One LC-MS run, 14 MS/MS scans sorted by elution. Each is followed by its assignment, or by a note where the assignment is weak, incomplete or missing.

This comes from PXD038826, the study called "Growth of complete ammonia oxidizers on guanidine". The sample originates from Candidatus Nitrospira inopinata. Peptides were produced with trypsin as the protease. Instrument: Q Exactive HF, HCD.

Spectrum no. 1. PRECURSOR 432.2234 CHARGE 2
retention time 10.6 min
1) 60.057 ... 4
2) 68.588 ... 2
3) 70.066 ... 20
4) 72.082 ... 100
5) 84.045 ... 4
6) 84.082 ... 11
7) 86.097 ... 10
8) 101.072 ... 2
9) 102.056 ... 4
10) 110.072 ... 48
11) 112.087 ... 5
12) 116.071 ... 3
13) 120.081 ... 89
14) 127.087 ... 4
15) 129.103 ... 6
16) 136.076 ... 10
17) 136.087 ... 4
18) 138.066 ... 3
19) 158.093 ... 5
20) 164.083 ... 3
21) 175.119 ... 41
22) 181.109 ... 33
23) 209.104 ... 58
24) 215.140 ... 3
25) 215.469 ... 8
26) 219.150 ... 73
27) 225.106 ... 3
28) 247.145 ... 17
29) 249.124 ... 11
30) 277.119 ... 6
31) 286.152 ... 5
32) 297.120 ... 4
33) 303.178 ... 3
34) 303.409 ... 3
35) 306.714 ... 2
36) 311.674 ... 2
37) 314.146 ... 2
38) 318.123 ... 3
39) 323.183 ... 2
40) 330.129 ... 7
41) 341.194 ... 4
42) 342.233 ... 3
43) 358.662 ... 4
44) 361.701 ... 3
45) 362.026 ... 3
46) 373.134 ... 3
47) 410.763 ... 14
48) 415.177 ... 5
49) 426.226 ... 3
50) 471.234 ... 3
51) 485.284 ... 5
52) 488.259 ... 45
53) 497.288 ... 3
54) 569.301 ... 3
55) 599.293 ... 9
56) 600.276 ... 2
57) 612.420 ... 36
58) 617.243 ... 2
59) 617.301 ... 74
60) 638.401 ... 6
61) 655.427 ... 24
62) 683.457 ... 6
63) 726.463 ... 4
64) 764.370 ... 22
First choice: VFEGQQR
Reliability: 0.90
Chemical formula: C37H58N12O12 | Monoisotopic mass: 862.4297 Da | Precursor mass error: +2.9 ppm | Share of listed intensity explained: 57%
What each peak is: 175.119 -> y1; 303.178 -> y2; 488.259 -> y4; 617.301 -> y5; 764.370 -> y6; 247.145 -> b2; 158.093 -> y1-NH3; 286.152 -> y2-NH3; 471.234 -> y4-NH3; 599.293 -> y5-H2O; 600.276 -> y5-NH3; 219.150 -> a2; 249.124 -> int. FE-CO; 277.119 -> int. FE; 314.146 -> int. GQQ; 72.082 -> imm. V; 84.045 -> imm. E-H2O; 101.072 -> imm. Q; 102.056 -> imm. E; 112.087 -> imm. R-NH3; 120.081 -> imm. F

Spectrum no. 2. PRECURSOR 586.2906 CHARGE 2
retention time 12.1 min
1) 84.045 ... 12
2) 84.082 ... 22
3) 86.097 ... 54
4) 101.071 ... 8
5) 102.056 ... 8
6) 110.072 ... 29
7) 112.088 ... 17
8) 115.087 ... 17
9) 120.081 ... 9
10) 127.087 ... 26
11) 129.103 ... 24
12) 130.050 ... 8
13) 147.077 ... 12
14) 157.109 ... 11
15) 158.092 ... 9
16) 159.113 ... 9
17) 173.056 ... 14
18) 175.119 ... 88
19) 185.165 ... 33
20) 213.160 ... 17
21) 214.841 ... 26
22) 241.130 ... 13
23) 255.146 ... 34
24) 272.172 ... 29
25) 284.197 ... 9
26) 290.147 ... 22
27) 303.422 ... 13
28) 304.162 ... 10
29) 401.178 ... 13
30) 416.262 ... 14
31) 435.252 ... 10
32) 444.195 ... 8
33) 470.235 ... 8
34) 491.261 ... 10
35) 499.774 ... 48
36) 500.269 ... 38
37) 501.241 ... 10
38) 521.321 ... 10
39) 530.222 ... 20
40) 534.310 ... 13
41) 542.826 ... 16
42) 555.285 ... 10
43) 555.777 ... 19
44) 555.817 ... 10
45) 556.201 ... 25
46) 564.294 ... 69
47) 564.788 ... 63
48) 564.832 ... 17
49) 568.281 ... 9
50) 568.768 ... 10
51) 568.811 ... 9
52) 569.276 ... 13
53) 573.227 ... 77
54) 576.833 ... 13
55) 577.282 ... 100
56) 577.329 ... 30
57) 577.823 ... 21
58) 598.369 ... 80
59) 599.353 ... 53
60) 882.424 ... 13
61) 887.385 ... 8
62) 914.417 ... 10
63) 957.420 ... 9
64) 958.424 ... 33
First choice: TRPDIPSDDR
Reliability: 0.60
Also possible: something unlisted 0.40
What each peak is: 175.119 -> y1; 290.147 -> y2; 914.417 -> y8; 470.235 -> b4; 882.424 -> b8; 157.109 -> y1-H2O; 158.092 -> y1-NH3; 241.130 -> b2-NH3; 577.282 -> precursor-H2O++; 86.097 -> imm. L/I; 112.088 -> imm. R-NH3

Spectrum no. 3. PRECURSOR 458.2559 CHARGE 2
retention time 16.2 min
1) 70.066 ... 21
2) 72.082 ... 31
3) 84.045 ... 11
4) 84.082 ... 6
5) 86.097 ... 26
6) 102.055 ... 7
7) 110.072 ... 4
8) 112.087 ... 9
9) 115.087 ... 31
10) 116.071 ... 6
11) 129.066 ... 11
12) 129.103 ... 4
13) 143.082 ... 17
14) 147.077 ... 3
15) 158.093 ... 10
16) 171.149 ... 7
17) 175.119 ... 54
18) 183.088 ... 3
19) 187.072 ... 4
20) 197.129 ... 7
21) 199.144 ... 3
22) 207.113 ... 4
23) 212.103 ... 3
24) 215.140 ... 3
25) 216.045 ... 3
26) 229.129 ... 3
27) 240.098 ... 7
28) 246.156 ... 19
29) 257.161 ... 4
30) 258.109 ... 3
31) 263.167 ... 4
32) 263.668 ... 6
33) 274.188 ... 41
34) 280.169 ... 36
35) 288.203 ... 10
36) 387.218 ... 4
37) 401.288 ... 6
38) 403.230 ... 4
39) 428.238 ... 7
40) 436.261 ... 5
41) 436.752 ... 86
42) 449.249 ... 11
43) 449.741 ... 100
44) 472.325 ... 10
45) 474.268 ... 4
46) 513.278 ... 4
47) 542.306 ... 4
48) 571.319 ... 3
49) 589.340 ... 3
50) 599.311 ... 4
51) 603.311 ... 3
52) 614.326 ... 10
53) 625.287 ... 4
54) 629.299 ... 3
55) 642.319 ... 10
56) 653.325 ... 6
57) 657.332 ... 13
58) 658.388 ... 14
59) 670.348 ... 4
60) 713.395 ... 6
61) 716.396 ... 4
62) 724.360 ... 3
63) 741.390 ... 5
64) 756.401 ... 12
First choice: none found

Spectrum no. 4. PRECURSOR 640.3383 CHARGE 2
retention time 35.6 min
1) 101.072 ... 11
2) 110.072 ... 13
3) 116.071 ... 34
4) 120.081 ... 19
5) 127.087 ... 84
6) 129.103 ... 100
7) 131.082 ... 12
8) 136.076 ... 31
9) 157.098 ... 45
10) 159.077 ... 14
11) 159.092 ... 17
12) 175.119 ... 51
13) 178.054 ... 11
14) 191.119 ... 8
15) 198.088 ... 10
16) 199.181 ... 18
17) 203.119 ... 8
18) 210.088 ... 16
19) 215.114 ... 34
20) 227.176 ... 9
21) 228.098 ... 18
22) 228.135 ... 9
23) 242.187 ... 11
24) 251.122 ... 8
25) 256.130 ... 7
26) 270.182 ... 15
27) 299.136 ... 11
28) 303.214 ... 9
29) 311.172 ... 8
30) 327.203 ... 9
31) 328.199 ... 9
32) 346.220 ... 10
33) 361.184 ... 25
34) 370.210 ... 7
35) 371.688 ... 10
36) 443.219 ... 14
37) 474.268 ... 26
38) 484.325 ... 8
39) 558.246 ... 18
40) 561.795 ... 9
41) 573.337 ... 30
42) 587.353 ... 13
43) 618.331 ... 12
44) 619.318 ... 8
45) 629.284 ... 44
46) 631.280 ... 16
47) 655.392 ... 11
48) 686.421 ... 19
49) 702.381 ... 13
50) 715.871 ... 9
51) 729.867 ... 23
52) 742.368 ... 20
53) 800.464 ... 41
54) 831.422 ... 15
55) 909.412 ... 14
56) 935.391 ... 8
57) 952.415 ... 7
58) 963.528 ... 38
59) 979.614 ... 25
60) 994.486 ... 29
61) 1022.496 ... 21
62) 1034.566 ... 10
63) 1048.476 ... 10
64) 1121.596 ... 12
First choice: GTSAYNLVLGER
Reliability: 0.99
Chemical formula: C55H90N16O19 | Monoisotopic mass: 1278.6568 Da | Precursor mass error: +4.1 ppm | Share of listed intensity explained: 29%
What each peak is: 175.119 -> y1; 361.184 -> y3; 474.268 -> y4; 573.337 -> y5; 686.421 -> y6; 800.464 -> y7; 963.528 -> y8; 1034.566 -> y9; 1121.596 -> y10; 159.077 -> b2; 228.098 -> b3-H2O; 299.136 -> b4-H2O; 131.082 -> a2; 270.182 -> int. VLG; 327.203 -> int. NLV; 136.076 -> imm. Y

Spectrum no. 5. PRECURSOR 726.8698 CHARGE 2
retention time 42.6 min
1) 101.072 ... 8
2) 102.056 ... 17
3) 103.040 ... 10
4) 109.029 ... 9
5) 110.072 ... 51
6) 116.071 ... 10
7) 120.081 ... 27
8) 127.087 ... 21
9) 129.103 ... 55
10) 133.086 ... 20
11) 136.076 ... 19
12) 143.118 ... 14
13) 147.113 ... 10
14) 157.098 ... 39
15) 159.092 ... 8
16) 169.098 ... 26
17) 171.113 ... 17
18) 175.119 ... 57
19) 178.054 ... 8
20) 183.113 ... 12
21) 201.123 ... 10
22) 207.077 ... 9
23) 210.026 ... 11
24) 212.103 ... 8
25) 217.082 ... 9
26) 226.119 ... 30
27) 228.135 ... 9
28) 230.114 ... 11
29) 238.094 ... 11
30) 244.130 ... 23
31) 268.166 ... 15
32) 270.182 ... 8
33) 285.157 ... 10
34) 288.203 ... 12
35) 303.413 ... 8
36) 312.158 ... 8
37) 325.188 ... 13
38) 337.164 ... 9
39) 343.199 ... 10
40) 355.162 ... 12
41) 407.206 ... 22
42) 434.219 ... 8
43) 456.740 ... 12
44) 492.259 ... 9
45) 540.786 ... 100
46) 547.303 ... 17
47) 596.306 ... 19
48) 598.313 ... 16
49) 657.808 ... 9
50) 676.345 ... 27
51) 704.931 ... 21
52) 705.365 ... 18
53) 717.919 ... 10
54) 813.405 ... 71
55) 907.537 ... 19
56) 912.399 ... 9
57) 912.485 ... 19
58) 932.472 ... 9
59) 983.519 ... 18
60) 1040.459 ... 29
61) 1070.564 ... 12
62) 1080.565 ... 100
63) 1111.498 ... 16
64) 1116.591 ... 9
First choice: no reliable match

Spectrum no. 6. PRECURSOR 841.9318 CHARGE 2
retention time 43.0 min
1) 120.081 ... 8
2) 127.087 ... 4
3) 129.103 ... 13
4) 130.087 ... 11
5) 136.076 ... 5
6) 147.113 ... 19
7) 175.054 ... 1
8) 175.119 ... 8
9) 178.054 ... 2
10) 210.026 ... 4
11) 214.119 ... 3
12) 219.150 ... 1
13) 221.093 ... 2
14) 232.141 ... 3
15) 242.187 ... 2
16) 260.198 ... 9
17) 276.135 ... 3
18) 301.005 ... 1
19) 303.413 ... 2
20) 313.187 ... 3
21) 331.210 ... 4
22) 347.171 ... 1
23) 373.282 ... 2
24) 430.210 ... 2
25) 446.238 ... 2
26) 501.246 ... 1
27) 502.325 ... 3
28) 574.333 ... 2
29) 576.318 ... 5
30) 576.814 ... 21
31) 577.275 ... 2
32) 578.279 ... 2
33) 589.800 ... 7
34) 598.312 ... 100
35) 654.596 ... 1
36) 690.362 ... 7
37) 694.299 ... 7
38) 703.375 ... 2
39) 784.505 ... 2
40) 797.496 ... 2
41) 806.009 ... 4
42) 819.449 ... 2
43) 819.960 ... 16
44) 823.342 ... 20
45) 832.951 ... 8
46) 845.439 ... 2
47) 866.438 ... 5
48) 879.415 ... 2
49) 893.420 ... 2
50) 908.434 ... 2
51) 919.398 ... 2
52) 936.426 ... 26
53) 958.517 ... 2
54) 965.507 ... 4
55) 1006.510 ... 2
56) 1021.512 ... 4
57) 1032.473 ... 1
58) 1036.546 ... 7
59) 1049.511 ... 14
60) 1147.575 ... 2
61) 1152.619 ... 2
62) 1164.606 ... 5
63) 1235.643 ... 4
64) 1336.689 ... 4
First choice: AGFATAQAVYEQAVTR
Reliability: 0.99
Chemical formula: C74H115N21O24 | Monoisotopic mass: 1681.8424 Da | Precursor mass error: +4.0 ppm | Share of listed intensity explained: 15%
What each peak is: 175.119 -> y1; 574.333 -> y5; 703.375 -> y6; 866.438 -> y7; 965.507 -> y8; 1036.546 -> y9; 1164.606 -> y10; 1235.643 -> y11; 1336.689 -> y12; 276.135 -> b3; 347.171 -> b4; 1147.575 -> y10-NH3; 430.210 -> b5-H2O; 501.246 -> b6-H2O; 120.081 -> imm. F; 136.076 -> imm. Y

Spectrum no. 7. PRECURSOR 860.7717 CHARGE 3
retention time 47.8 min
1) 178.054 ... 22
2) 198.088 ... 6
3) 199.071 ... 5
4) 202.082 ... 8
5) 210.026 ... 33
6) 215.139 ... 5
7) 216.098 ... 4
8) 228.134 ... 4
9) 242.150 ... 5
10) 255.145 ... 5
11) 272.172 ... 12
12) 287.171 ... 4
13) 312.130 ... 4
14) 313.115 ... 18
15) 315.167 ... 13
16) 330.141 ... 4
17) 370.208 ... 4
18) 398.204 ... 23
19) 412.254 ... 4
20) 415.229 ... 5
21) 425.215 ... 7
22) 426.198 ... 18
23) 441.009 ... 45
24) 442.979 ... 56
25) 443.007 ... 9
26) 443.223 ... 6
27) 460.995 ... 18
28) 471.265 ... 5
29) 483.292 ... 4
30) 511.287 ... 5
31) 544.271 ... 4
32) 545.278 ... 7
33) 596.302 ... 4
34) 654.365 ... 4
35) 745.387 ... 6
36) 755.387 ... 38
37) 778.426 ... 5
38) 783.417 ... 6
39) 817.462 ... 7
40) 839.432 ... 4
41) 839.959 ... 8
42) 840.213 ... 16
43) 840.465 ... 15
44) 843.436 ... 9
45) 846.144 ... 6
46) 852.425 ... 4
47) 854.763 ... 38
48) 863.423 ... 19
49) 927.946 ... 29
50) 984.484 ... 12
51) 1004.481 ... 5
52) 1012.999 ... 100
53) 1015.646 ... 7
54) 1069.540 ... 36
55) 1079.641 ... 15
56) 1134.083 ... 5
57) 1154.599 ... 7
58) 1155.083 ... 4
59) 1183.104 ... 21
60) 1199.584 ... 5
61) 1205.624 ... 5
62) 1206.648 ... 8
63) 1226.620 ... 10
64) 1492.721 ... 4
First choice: QSGGLIGIESEPGRGTTC(+57.02)TIFFPR
Reliability: 0.99
Chemical formula: C112H178N32O36S | Monoisotopic mass: 2579.2802 Da | Precursor mass error: +5.1 ppm | Share of listed intensity explained: 54%
What each peak is: 272.172 -> y2; 1199.584 -> y10; 755.387 -> y13++; 863.423 -> y15++; 927.946 -> y16++; 984.484 -> y17++; 1012.999 -> y18++; 1069.540 -> y19++; 1154.599 -> y21++; 1183.104 -> y22++; 1226.620 -> y23++; 216.098 -> b2; 330.141 -> b4; 443.223 -> b5; 255.145 -> y2-NH3; 1004.481 -> y18-NH3++; 198.088 -> b2-H2O; 199.071 -> b2-NH3; 312.130 -> b4-H2O; 313.115 -> b4-NH3; 425.215 -> b5-H2O; 426.198 -> b5-NH3; 596.302 -> b7-NH3; 415.229 -> a5; 854.763 -> precursor-H2O+++; 202.082 -> int. SGG; 215.139 -> int. TI; 228.134 -> int. GGL; 315.167 -> int. SGGL

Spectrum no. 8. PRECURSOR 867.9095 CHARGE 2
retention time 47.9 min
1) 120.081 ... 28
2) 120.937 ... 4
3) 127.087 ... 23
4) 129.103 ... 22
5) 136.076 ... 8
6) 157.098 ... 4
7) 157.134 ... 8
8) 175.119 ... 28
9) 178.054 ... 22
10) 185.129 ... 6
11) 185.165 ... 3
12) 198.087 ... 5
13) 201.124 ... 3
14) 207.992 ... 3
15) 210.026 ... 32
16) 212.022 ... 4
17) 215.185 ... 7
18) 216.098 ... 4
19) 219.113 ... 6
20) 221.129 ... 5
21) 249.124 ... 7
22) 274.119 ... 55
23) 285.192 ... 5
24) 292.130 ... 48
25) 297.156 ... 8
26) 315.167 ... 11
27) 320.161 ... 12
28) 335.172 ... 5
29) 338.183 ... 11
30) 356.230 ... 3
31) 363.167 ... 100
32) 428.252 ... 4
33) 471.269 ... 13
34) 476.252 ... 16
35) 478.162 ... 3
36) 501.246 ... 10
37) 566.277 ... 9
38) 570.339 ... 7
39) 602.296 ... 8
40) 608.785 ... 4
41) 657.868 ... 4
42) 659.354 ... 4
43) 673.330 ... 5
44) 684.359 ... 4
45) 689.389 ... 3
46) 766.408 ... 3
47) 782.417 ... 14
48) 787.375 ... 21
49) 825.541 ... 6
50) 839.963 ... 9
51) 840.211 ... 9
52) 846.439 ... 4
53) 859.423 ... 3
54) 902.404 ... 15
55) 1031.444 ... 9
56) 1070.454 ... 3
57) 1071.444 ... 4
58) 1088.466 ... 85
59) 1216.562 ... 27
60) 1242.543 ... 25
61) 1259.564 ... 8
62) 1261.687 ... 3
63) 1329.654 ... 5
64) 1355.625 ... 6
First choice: none found

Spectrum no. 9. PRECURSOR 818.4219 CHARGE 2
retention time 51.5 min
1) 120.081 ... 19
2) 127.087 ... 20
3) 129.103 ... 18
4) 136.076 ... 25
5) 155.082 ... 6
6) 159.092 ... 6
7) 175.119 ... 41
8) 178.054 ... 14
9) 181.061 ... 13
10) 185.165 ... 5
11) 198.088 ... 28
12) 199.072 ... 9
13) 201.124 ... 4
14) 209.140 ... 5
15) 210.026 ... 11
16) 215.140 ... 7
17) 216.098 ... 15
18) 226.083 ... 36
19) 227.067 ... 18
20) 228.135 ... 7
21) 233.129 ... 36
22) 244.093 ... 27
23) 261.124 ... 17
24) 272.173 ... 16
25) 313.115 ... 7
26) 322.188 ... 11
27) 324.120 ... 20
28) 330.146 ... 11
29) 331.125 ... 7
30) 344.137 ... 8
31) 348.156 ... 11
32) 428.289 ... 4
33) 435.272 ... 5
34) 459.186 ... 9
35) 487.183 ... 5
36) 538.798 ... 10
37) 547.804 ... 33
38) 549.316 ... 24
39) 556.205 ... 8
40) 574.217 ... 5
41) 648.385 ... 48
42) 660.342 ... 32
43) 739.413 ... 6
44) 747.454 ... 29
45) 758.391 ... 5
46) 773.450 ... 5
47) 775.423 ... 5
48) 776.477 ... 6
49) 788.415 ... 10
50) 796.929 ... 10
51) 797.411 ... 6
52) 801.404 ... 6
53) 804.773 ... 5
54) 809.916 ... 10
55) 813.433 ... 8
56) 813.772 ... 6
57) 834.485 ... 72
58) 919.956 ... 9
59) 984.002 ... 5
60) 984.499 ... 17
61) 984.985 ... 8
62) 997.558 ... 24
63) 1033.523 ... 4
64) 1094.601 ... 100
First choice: unidentified

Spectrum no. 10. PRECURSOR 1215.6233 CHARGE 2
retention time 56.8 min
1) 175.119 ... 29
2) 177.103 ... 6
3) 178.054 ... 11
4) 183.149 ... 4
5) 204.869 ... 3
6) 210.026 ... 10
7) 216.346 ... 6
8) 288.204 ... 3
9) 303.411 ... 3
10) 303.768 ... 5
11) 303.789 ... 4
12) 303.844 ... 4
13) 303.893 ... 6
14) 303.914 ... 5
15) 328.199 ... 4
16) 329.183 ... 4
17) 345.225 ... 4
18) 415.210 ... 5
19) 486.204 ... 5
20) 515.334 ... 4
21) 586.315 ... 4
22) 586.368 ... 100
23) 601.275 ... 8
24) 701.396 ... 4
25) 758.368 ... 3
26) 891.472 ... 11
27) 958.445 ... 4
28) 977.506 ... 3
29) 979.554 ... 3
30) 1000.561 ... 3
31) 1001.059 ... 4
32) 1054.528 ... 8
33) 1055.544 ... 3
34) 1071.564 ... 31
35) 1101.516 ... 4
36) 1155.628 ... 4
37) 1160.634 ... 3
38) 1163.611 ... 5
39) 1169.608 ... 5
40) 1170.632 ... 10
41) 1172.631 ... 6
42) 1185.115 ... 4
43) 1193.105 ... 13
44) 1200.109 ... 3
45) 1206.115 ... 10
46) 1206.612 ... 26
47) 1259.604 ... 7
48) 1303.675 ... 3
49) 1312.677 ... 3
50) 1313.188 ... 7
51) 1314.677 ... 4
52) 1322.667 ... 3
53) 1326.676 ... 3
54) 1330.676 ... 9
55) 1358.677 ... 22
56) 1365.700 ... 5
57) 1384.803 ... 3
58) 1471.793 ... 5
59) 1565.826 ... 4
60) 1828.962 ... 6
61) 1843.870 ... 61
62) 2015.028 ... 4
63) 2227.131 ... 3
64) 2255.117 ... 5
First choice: no reliable match

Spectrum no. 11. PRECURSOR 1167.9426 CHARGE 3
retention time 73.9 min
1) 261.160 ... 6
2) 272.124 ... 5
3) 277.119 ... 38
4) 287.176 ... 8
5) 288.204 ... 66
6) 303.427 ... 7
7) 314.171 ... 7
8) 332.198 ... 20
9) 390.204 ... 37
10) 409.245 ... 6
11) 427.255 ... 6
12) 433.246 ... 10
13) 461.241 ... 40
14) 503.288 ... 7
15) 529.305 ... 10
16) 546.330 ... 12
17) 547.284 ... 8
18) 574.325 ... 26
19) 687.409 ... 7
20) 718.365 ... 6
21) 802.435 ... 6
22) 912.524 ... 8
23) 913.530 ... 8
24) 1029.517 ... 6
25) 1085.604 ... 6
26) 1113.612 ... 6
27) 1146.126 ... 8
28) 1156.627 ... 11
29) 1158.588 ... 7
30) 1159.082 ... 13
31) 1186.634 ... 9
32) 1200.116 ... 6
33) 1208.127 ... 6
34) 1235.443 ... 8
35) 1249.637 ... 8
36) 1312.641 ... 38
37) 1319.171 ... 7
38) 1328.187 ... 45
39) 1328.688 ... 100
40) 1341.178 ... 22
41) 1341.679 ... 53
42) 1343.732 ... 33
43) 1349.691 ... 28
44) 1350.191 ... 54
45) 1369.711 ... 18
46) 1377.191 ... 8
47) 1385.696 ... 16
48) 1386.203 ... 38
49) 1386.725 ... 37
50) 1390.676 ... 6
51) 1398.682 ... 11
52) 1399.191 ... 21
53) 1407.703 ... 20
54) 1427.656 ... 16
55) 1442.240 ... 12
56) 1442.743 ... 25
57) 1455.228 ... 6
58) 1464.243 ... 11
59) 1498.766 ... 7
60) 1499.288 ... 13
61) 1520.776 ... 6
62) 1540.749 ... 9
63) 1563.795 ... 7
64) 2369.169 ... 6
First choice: none found

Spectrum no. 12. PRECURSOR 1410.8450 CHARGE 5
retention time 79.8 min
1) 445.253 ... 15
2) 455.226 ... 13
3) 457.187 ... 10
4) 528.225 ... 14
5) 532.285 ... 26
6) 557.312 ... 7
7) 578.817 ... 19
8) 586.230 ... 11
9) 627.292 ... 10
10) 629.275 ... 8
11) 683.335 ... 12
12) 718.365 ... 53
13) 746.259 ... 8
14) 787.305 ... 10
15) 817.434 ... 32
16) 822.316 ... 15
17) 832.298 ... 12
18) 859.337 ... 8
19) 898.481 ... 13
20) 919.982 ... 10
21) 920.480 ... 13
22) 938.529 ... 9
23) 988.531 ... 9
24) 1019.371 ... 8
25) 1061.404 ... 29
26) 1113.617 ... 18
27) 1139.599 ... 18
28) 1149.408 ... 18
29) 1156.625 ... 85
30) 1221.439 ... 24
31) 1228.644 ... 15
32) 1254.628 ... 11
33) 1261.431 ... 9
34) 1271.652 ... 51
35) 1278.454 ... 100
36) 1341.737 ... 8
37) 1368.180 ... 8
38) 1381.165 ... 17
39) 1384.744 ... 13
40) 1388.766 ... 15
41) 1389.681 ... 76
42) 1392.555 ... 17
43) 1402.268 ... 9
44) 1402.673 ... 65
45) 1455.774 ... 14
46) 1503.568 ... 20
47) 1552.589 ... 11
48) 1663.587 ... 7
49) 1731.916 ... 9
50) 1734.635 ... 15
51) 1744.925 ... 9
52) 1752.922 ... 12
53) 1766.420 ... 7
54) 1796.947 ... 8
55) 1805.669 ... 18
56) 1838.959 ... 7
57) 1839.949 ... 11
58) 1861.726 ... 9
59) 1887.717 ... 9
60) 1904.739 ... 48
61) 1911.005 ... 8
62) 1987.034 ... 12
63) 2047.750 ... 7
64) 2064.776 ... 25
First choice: no reliable match

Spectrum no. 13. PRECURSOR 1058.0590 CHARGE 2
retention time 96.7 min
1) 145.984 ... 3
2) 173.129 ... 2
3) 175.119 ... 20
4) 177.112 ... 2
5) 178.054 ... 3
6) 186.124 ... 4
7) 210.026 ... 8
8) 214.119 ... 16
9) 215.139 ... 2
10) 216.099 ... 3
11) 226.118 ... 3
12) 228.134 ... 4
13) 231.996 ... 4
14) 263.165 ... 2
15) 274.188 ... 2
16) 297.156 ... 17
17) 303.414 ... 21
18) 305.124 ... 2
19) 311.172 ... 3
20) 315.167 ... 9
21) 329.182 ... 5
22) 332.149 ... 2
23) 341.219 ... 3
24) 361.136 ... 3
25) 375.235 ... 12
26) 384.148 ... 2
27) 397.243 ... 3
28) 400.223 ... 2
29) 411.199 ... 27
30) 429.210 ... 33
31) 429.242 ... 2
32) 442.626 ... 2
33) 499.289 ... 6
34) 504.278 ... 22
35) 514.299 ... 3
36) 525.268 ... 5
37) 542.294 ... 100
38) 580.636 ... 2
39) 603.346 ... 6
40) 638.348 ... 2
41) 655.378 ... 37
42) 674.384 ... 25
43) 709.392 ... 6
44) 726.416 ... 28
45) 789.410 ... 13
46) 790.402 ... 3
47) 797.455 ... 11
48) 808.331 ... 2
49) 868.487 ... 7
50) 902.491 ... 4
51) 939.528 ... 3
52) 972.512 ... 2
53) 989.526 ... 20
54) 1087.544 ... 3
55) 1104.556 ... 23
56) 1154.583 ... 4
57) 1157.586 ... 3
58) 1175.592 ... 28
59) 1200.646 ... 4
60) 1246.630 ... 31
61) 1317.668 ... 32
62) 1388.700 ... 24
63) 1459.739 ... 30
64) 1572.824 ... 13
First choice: none found

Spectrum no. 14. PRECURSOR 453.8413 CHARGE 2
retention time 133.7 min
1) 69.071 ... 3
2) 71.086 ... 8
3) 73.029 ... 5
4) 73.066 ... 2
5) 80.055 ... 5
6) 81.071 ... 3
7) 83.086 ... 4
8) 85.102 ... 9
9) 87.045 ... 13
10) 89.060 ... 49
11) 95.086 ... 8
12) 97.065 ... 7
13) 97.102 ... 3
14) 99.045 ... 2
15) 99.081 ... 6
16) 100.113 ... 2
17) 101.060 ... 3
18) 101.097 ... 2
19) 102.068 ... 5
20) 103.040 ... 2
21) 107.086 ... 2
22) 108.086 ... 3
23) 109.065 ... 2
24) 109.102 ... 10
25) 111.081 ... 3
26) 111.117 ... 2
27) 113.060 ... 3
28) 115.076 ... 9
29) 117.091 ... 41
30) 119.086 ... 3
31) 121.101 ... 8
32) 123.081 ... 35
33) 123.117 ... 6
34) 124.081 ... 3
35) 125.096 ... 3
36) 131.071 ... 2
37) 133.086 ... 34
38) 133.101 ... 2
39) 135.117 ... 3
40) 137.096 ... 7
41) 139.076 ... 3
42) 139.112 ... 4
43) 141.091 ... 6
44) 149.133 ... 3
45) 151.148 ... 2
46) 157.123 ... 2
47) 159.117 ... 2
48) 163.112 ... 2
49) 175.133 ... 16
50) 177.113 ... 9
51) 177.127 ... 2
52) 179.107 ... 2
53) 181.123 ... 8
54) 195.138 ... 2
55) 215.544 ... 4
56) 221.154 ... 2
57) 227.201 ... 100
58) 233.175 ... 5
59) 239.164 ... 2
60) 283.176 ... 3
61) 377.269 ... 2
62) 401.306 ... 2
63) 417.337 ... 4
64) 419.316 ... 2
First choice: unassigned